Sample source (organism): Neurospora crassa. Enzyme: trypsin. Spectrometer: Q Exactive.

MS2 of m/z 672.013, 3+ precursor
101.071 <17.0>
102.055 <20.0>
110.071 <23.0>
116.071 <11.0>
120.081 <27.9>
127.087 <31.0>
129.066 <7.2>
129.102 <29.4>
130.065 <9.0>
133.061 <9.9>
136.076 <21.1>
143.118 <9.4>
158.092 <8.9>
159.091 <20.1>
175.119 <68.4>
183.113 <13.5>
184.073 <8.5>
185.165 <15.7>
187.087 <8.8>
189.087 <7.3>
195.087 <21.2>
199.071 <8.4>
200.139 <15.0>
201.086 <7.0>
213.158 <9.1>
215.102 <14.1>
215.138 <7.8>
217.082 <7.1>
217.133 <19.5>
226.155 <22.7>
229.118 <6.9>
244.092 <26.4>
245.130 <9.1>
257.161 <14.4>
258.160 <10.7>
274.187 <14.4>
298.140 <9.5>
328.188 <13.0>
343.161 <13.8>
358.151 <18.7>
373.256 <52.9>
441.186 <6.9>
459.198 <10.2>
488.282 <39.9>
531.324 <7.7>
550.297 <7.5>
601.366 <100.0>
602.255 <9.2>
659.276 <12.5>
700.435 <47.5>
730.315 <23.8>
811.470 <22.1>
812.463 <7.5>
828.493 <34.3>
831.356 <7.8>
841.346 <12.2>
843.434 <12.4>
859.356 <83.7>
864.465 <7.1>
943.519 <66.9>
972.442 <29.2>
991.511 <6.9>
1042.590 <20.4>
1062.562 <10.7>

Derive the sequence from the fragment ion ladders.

Neutral mass 2013.017 Da (precursor m/z 672.013, 3+).

y-ion series, C-terminus onward, starting at 19.018 (water plus a proton):
y1 175.119: +156.101 = R
y2 274.187: +99.068 = V
y3 373.256: +99.069 = V
y4 488.282: +115.026 = D
y5 601.366: +113.084 = L/I
y6 700.435: +99.069 = V
y7 828.493: +128.058 = Q
y8 943.519: +115.026 = D
y9 1042.590: +99.071 = V
From the end of the y ladder to the whole peptide (MH+): 971.43 = unidentified residues

b fragments, read from the N-terminus, starting with one proton (1.007):
b2 195.087: +194.080 = a gap that fits G + H (order open)
b3 358.151: +163.064 = Y
b4 459.198: +101.047 = T
b5 602.255: +143.057 = E(+14.02)
b6 659.276: +57.021 = G
b7 730.315: +71.039 = A
b8 859.356: +129.041 = E
b9 972.442: +113.086 = L/I

Together the steps give [194.080]YTE[Methyl]GAELVDQVLDVVR, with each open stretch written as its mass. I and L are not distinguished.

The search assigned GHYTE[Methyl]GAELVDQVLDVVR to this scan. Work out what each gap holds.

194.080: GH, 194.080 by calculation
The peptide's calculated mass is 2013.017 Da.

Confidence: 90%
Fragment annotation:
101.071: Imm-Q
102.055: Imm-E
110.071: Imm-H
129.066: internal GA
136.076: Imm-Y
158.092: y1-NH3
175.119: y1
185.165: internal LV-CO
195.087: b2
201.086: internal E[Methyl]G
213.158: internal LV
215.102: internal VD
229.118: internal LD
244.092: internal DQ
257.161: y2-NH3
274.187: y2
328.188: internal LVD
343.161: internal VDQ
358.151: b3
373.256: y3
441.186: b4-H2O
459.198: b4
488.282: y4
601.366: y5
602.255: b5
659.276: b6
700.435: y6
730.315: b7
811.470: y7-NH3
828.493: y7
841.346: b8-H2O
859.356: b8
943.519: y8
972.442: b9
1042.590: y9